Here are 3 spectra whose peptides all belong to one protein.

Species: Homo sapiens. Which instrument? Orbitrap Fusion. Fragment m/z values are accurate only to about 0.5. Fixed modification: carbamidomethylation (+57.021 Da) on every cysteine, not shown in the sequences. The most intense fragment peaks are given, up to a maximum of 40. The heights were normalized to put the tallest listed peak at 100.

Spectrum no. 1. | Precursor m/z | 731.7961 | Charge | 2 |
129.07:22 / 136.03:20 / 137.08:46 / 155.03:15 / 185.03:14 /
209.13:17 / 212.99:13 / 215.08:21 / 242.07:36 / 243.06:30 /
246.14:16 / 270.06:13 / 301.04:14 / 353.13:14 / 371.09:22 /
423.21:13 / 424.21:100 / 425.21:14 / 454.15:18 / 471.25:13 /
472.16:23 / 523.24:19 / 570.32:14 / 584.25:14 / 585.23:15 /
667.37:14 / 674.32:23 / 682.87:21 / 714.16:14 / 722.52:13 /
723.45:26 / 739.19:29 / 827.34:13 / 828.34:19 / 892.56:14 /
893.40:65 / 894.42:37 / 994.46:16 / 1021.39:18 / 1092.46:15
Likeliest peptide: S(+79.97)GDETPGSEVPGDK(+8.01)
Probability correct: 0.90
Next best: SGDET(+79.97)PGSEVPGDK(+8.01) (0.05)
Ion assignments for the first candidate:
| m/z | ion |
|---|---|
| 137.08 | y1-H2O |
| 155.03 | y1 |
| 242.07 | b3-H3PO4 |
| 270.06 | y2 |
| 371.09 | b4-H3PO4 |
| 424.21 | y4 |
| 425.21 | y4 13C |
| 472.16 | b5-H3PO4 |
| 523.24 | y5 |
| 682.87 | precursor-H3PO4 2+ |
| 739.19 | y7 |
| 893.40 | y9 |
| 894.42 | y9 13C |
| 994.46 | y10 |
| 1021.39 | b10-H2O |

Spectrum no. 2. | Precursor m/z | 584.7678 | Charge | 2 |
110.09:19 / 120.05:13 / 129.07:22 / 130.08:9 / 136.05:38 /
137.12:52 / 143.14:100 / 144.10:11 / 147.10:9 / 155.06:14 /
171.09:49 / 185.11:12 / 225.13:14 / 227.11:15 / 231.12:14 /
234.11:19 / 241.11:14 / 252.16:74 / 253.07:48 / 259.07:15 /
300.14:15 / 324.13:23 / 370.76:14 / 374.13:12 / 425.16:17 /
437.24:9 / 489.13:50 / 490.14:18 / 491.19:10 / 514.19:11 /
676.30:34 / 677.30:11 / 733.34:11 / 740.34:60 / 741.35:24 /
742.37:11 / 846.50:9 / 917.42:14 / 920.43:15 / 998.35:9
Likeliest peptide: GLEEPEM(+15.99)DPK(+8.01)
Probability correct: 0.99
Ion assignments:
| m/z | ion |
|---|---|
| 137.12 | y1-H2O |
| 143.14 | a2 |
| 155.06 | y1 |
| 171.09 | b2 |
| 234.11 | y2-H2O |
| 252.16 | y2 |
| 300.14 | b3 |
| 370.76 | y6 2+ |
| 514.19 | y4 |
| 740.34 | y6 |
| 741.35 | y6 13C |
| 917.42 | b8 |
| 998.35 | y8 |

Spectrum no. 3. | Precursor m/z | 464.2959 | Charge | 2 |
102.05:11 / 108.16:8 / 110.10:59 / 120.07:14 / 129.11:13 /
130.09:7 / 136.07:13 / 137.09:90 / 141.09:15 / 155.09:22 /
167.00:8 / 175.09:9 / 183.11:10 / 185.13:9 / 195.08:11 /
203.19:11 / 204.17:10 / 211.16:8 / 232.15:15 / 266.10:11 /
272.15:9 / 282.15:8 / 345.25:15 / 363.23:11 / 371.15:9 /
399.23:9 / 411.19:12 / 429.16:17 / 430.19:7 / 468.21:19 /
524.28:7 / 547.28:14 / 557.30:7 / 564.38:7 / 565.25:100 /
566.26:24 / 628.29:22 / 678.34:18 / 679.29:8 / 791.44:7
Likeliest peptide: K(+8.01)LLPPSEK(+8.01)
Probability correct: 0.99
Ion assignments:
| m/z | ion |
|---|---|
| 137.09 | y1-H2O |
| 155.09 | y1 |
| 232.15 | b2-H2O |
| 266.10 | y2-H2O |
| 345.25 | b3-H2O |
| 363.23 | b3 |
| 371.15 | y3 |
| 468.21 | y4 |
| 547.28 | y5-H2O |
| 557.30 | b5 |
| 565.25 | y5 |
| 566.26 | y5 13C |
| 678.34 | y6 |
| 679.29 | y6 13C |
| 791.44 | y7 |

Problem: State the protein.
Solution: Heterogeneous nuclear ribonucleoprotein U-like protein 2 (HNRNPUL2, Q1KMD3).

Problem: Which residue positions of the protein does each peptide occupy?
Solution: SGDETPGSEVPGDK (161-174), GLEEPEMDPK (497-506), KLLPPSEK (631-638).

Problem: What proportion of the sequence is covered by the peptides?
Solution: 32/747 residues (4%).